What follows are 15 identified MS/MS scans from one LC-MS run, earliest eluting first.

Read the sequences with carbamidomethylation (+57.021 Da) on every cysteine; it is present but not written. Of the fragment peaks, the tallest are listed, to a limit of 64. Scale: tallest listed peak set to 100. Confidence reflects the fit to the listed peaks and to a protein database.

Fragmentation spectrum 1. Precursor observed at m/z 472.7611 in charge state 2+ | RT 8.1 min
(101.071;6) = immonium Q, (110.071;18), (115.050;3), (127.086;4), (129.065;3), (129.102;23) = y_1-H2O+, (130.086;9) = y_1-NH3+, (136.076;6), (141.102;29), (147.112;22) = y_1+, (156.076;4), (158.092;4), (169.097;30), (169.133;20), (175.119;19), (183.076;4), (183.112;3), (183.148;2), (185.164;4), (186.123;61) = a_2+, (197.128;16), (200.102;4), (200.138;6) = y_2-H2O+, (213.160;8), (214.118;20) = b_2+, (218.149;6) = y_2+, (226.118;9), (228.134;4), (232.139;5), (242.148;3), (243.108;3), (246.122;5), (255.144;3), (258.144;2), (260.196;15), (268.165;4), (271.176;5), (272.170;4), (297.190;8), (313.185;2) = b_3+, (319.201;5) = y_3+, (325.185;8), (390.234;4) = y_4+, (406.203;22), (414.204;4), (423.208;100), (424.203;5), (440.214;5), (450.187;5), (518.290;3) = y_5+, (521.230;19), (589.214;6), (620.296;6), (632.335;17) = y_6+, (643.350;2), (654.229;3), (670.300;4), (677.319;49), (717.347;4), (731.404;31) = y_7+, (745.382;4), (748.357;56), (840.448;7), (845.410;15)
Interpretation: NVVNQATAK 0.99

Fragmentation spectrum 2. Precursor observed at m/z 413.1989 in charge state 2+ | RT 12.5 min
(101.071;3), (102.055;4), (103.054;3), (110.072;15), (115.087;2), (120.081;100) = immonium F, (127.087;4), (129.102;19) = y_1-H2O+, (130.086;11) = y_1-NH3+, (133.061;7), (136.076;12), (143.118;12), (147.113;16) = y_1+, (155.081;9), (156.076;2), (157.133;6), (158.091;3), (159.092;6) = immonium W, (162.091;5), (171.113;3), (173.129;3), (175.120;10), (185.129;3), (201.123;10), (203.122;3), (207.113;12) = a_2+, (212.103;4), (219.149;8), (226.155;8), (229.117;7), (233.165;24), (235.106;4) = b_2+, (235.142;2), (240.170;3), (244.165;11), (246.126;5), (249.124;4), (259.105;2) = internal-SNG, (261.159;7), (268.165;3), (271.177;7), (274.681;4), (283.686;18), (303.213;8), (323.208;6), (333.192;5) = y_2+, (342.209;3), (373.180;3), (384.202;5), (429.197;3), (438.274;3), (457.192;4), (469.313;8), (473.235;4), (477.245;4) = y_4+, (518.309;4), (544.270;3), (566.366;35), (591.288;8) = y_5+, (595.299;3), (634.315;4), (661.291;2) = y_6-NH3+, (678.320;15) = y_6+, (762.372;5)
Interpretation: FSNGSWK 0.98

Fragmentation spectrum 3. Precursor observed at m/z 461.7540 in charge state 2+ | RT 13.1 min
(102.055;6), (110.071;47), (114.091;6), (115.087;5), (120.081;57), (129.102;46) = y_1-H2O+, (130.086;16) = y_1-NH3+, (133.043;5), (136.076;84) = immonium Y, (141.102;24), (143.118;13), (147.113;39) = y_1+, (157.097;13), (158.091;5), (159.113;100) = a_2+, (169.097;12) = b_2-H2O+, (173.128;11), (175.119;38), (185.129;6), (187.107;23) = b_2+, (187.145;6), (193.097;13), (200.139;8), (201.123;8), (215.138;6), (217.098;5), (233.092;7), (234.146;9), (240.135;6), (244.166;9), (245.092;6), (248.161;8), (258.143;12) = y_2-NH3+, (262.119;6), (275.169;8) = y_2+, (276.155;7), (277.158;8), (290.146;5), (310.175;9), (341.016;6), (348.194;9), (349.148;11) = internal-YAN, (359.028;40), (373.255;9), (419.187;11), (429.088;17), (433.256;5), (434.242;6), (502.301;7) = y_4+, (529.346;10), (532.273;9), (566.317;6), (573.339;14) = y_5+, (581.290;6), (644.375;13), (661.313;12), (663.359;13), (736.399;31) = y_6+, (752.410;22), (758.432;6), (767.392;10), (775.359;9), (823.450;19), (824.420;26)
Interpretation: SVYANIQK 0.98

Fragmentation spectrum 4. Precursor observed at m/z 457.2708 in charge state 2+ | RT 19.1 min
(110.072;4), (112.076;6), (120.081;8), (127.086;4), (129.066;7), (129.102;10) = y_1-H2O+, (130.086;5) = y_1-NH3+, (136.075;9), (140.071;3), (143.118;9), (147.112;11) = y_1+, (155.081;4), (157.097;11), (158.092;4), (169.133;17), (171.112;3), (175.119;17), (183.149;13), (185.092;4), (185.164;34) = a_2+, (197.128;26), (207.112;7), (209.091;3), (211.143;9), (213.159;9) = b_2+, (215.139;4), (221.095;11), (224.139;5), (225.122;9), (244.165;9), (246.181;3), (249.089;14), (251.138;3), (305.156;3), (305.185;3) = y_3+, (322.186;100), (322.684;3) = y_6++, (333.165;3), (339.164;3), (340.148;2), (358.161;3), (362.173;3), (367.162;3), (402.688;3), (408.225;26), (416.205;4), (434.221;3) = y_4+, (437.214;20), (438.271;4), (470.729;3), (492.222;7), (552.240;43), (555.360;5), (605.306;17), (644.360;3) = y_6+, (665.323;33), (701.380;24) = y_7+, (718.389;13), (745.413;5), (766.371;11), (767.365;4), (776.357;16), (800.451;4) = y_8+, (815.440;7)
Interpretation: LVGPLESAK 0.90
Looks chimeric with: VPLINCAK, 2+, precursor 457.76. Ions: 197.13 b_2+ | 492.22 y_4+ | 605.31 y_5+ | 718.39 y_6+ | 815.44 y_7+

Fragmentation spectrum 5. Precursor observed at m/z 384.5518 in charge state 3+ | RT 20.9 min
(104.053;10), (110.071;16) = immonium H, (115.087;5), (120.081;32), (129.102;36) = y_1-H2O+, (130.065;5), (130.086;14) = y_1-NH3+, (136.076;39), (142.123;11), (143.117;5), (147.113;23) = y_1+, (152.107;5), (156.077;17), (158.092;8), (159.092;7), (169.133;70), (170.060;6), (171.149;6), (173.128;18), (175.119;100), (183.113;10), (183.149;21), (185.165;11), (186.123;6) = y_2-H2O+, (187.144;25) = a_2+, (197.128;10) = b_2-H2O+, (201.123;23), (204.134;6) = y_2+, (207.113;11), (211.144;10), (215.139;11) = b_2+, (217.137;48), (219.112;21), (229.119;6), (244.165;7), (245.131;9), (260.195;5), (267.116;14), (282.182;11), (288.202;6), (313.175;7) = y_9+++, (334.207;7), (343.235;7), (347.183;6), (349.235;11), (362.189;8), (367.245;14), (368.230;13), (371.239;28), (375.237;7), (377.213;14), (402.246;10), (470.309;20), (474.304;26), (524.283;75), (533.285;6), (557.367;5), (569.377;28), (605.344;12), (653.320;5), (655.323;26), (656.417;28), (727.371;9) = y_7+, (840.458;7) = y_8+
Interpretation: LTPLDSHLAGK 0.90

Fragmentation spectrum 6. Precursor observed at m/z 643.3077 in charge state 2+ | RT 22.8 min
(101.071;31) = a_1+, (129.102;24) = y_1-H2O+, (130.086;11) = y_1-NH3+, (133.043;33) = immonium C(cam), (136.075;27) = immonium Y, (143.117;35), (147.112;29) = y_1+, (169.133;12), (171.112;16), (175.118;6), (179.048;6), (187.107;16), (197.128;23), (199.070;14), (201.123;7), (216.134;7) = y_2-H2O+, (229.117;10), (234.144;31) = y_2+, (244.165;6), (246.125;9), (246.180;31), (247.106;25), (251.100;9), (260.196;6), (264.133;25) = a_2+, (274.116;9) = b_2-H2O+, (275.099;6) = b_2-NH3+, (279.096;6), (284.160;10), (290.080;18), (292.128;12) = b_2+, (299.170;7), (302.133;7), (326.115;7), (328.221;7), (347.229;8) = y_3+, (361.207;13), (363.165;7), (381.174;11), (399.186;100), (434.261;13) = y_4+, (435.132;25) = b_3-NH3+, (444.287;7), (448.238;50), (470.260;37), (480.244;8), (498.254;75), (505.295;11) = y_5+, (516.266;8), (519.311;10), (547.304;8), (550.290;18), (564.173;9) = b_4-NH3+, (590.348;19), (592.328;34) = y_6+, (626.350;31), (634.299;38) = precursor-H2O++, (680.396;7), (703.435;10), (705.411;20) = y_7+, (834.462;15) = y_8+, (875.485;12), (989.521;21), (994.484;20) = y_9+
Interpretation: QYCELSASLSK 0.99

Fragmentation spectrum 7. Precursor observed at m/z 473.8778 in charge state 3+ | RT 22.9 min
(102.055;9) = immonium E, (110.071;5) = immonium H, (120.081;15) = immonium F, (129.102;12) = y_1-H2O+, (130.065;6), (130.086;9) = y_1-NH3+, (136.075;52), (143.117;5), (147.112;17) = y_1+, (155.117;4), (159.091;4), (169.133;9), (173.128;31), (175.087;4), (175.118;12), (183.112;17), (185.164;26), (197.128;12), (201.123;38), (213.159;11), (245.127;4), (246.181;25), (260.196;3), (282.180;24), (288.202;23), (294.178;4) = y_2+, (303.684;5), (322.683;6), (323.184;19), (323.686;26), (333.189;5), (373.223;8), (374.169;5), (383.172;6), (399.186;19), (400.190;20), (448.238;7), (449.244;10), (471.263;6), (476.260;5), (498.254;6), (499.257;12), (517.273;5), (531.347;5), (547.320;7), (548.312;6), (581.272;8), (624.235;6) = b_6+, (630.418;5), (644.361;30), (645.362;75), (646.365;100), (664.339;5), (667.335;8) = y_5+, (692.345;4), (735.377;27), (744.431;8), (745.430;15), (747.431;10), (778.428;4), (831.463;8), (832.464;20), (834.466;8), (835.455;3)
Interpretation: GHGENEEPFEFK 0.90

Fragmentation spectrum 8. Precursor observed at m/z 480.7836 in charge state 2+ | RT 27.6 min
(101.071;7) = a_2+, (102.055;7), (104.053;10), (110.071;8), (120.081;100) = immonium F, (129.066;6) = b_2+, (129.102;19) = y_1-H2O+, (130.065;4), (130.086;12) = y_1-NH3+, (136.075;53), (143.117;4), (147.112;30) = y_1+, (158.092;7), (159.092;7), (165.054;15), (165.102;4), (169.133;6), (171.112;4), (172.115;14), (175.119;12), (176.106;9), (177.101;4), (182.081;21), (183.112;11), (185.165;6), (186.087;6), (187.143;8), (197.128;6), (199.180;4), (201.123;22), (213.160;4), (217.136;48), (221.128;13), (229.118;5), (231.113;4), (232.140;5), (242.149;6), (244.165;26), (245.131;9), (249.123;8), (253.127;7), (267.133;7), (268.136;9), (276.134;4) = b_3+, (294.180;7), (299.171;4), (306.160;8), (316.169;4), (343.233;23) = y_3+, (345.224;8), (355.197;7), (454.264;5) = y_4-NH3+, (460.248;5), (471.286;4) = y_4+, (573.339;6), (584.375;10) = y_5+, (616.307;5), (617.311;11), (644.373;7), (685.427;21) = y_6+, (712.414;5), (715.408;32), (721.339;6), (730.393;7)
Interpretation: AGFTLQPVK 0.90
Looks chimeric with: MIAAIDAVR, 2+, precursor 480.27. Ions: 175.12 y_1+ | 245.13 b_2+ | 316.17 b_3+ | 345.22 y_3+ | 460.25 y_4+ | 644.37 y_6+ | 715.41 y_7+

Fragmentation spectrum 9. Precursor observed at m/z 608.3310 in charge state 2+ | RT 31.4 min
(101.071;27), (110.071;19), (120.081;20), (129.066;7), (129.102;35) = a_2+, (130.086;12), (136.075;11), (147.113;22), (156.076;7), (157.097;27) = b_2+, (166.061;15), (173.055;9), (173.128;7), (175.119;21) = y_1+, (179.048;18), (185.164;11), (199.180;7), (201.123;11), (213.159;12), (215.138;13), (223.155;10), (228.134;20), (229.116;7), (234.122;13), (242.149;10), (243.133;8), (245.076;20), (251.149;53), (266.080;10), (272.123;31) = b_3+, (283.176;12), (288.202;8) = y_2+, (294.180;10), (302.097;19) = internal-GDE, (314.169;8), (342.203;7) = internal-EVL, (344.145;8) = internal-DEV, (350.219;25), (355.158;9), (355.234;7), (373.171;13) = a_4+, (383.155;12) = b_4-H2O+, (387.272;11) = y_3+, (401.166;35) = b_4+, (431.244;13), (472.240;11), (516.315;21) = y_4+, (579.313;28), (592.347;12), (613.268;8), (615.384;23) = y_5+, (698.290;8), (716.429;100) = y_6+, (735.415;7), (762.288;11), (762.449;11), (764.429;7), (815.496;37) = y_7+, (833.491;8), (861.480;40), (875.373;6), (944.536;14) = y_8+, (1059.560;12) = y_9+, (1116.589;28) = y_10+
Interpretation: VGDEVTVEVLR 0.99
Looks chimeric with: LHVIELGAQPGKPSFTK, 3+, precursor 608.01. Ions: 147.11 y_1+ | 251.15 b_2+ | 350.22 b_3+ | 579.31 y_5+ | 592.35 b_5+ | 762.45 b_7+ | 764.43 y_7+ | 833.49 b_8+ | 861.48 y_8+

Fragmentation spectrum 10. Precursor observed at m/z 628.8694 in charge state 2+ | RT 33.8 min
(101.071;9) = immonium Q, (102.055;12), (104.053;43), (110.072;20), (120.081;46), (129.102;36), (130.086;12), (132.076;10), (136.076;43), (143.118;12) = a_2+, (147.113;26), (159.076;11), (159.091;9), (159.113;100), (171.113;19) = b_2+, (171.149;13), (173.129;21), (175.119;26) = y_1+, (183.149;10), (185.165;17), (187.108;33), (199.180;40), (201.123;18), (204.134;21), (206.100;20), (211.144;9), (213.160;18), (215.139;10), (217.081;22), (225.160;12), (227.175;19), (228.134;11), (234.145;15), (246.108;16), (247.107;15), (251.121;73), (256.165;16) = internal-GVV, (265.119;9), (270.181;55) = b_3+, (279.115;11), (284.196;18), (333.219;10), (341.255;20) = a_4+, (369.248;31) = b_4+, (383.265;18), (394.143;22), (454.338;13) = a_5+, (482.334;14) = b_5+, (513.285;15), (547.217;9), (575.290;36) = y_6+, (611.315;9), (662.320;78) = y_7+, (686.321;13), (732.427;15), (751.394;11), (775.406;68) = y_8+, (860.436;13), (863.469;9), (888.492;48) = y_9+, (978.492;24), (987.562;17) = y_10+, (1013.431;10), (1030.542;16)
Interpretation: LGVVLLSGGQGTR 0.99

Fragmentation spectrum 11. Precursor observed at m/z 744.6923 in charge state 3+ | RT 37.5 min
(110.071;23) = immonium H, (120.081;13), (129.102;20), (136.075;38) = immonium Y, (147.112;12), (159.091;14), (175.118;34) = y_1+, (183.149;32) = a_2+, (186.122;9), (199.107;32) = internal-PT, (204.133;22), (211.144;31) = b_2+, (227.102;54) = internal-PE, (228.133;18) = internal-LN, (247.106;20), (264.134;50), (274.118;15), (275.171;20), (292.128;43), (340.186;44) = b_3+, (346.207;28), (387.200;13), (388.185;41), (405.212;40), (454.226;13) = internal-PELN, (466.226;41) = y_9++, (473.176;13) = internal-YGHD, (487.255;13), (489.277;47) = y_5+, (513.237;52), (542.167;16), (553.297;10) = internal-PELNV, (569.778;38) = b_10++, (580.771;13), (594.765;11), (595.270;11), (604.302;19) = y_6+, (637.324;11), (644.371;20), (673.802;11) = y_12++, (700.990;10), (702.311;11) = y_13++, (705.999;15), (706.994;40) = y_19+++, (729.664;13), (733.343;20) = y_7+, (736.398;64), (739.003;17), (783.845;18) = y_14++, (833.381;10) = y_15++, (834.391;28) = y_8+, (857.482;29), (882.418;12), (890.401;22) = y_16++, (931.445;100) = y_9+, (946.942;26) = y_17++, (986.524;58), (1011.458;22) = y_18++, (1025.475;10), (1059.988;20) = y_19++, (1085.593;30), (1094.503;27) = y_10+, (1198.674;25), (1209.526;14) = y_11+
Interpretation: LPELNVYGHDYPTEDGSAVR 0.99
Looks chimeric with: QYLVENVNALAAGK, 2+, precursor 745.41. Ions: 147.11 y_1+ | 204.13 y_2+ | 275.17 y_3+ | 292.13 b_2+ | 346.21 y_4+ | 405.21 b_3+ | 644.37 y_7+ | 857.48 y_9+ | 986.52 y_10+ | 1085.59 y_11+ | 1198.67 y_12+

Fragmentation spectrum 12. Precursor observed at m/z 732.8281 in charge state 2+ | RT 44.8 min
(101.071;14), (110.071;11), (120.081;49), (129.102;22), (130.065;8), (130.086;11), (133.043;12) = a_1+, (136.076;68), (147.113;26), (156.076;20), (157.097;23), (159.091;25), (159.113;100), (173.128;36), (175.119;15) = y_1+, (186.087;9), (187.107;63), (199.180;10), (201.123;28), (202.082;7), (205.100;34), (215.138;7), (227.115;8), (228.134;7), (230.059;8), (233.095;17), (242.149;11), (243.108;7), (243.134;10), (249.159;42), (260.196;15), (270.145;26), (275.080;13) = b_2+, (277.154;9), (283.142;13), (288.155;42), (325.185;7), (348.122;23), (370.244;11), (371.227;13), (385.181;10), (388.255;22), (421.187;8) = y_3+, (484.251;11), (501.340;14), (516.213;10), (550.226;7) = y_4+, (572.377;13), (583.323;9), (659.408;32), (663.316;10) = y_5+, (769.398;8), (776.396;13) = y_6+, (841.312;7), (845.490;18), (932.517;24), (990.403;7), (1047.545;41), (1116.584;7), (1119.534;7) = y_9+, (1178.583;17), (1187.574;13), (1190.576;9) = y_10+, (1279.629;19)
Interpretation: CNADDILLEMDR 0.90

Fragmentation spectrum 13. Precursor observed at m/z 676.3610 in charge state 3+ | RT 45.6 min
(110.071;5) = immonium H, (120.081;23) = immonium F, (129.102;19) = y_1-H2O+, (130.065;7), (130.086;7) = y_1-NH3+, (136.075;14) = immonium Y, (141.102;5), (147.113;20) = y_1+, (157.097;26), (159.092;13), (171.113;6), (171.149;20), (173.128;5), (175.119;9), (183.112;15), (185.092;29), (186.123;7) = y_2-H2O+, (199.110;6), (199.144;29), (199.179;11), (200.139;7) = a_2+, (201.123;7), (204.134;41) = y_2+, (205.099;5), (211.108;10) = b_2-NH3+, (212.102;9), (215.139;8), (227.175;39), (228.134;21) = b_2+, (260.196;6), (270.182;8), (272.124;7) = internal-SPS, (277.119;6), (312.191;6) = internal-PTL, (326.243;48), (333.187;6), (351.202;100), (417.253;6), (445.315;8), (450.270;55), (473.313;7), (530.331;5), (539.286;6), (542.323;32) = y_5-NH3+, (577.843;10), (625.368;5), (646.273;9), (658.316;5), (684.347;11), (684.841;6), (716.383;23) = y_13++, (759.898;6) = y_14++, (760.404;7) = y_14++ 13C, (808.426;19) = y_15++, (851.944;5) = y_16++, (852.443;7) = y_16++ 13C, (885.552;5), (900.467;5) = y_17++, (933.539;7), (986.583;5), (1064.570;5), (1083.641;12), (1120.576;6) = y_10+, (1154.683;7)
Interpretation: LNPSPSPTLGFHGYLLEGK 0.90
Looks chimeric with: VVAPTAEQILAIK, 2+, precursor 676.91. Ions: 199.14 b_2+ | 260.20 y_2+ | 270.18 b_3+ | 986.58 y_9+ | 1083.64 y_10+ | 1154.68 y_11+

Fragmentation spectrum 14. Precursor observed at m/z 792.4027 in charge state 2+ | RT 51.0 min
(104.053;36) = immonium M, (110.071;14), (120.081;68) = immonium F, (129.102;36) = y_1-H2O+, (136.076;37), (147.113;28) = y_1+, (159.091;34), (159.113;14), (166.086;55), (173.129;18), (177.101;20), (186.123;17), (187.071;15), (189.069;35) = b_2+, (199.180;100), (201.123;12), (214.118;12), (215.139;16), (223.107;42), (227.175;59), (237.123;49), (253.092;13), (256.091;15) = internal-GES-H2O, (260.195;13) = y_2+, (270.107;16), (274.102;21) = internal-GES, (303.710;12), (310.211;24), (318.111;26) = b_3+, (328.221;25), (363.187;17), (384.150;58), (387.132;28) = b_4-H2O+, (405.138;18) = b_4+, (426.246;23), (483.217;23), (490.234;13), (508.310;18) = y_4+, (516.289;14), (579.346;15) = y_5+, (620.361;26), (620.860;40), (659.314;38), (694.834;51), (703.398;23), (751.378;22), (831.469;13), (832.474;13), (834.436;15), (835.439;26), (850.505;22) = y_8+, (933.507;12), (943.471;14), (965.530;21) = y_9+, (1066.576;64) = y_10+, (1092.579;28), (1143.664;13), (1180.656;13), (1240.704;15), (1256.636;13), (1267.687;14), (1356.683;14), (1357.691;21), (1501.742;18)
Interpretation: MGESITDGTLATFLK 0.99
Looks chimeric with: LITYGTVMGGLLSEK, 2+, precursor 791.43. Ions: 227.18 b_2+ | 328.22 b_3+ | 363.19 y_3+ | 703.40 y_7+ | 834.44 y_8+ | 933.51 y_9+

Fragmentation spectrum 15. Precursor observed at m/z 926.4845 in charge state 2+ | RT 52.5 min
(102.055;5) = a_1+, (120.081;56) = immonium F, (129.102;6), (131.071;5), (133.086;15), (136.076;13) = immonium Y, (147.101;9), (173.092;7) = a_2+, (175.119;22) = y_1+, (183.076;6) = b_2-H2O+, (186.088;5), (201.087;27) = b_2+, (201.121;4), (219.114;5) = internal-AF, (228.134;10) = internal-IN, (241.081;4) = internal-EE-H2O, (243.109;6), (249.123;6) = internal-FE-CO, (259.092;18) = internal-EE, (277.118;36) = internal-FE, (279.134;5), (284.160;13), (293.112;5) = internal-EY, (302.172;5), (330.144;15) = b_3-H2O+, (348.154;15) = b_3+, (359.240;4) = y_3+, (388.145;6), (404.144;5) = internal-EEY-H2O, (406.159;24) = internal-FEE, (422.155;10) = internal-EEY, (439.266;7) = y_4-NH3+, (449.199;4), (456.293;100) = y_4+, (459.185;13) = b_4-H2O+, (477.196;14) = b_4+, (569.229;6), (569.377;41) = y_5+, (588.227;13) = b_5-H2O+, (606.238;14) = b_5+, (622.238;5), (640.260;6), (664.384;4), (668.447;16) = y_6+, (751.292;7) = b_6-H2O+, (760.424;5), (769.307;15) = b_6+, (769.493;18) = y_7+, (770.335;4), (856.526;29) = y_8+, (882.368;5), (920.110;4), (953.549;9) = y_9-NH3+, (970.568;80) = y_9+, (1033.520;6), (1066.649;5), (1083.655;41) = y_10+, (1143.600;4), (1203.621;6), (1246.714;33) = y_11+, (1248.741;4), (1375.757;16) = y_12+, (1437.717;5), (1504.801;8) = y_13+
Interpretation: EAFEEYINSTVLPALR 0.90

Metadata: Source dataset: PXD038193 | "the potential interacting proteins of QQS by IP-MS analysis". The biological material was derived from Arabidopsis thaliana. Recorded for this sample: material: anthers; time: flower stage 12-15; genotype: QQS overexpression (35S:QQS-Flag); extract: anti-FLAG immunoprecipitation. Proteolysis was carried out with trypsin. Instrument used: LTQ. Fragmentation used: HCD.